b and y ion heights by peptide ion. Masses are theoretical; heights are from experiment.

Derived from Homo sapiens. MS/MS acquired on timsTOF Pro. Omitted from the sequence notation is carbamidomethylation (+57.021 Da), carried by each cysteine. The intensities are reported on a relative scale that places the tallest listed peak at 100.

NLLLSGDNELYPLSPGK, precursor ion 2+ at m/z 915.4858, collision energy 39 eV
'598.356': 100 y6
'761.419': 94 y7
'388.219': 86 y4
'454.302': 63 b4

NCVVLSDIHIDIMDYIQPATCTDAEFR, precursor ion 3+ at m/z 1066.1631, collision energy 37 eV
'894.918': 100 b15^2
'648.288': 87 y11^2
'1306.094': 78 y22^2
'1362.636': 69 y23^2
'275.081': 62 b2
'813.387': 59 b14^2
'951.460': 58 b16^2
'584.259': 53 y10^2
'843.875': 48 y14^2
'673.334': 46 b6
'1461.704': 45 y25^2
'1099.535': 42 b19^2
'522.267': 41 y4
'1167.510': 40 y10
'898.372': 39 y7
'1038.504': 38 b9
'473.218': 35 b4
'586.302': 33 b5
'1015.490': 33 b17^2
'1070.457': 29 y9
'999.420': 20 y8

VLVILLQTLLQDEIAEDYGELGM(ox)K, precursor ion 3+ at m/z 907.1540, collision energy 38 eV
'312.228': 100 b3
'425.312': 98 b4
'920.438': 96 y16^2
'294.148': 69 y2
'813.381': 61 y7
'1148.075': 59 y20^2

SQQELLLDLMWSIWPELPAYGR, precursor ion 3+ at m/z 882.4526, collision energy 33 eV
'451.740': 100 y8^2
'544.780': 84 y9^2
'699.367': 61 b6
'1171.603': 56 b10
'586.283': 54 b5
'1088.552': 54 y9
'812.451': 32 b7
'902.473': 22 y8

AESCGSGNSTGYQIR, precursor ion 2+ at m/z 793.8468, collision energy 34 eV
'938.469': 100 y8
'995.490': 82 y9
'592.203': 76 b6
'636.346': 66 y5
'448.150': 65 b4
'1139.544': 61 y11
'649.225': 60 b7
'850.300': 58 b9
'579.325': 54 y4
'951.347': 53 b10
'763.268': 51 b8
'416.262': 49 y3
'824.426': 44 y7
'1171.432': 34 b12
'737.394': 26 y6
'1082.522': 23 y10
'1386.607': 16 y13